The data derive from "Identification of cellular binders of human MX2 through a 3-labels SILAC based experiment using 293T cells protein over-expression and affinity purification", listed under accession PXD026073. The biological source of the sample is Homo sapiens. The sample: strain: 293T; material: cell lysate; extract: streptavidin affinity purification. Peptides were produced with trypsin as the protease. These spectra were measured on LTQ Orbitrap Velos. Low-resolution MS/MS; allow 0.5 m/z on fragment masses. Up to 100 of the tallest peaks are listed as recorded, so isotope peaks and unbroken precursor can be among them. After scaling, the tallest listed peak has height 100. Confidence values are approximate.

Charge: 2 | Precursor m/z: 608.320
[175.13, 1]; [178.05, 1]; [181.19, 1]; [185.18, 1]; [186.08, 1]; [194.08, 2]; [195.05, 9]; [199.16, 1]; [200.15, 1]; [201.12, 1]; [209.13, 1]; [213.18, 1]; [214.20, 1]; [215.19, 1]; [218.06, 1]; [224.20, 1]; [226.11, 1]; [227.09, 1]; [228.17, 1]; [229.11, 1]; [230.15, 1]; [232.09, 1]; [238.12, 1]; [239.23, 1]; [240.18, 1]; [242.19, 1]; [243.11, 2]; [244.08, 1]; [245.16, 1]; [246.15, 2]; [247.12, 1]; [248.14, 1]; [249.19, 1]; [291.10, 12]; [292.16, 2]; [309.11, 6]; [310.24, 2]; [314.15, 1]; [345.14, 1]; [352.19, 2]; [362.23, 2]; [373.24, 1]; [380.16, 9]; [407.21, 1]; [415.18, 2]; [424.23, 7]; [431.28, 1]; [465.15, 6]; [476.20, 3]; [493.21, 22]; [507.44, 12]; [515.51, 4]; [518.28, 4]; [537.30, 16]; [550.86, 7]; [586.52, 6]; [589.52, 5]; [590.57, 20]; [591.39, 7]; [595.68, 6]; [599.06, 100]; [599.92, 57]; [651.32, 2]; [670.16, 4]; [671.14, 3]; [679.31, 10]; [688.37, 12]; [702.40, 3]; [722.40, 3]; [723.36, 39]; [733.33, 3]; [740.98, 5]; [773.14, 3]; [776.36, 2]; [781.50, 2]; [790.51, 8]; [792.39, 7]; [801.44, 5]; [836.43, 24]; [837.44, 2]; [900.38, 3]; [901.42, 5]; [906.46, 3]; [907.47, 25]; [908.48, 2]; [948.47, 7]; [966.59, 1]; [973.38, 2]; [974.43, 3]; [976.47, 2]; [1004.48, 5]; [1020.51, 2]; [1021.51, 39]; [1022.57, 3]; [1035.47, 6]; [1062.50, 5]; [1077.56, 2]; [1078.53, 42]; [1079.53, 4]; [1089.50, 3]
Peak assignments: b(2) at 195.05; b(3)-H2O at 291.10; b(3) at 309.11; b(4) at 380.16; y(3) at 424.23; b(5)-NH3 at 476.20; b(5) at 493.21; y(4) at 537.30; parent-H2O++ at 599.06; a(6) at 651.32; b(6) at 679.31; y(5) at 723.36; b(7) at 792.39; y(6) at 836.43; y(6) 13C at 837.44; b(8) at 906.46; y(7) at 907.47; y(7) 13C at 908.48; y(8)-NH3 at 1004.48; y(8) at 1021.51; y(8) 13C at 1022.57; b(9) at 1035.47; y(9) at 1078.53; y(9) 13C at 1079.53
ID: HGNALWLNER[Label:13C(6)] - confident
Matched intensity: 60% | Cleavages seen: 9 of 9 | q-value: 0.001 | Protein: Propionyl-CoA carboxylase alpha chain, mitochondrial (PCCA, P05165)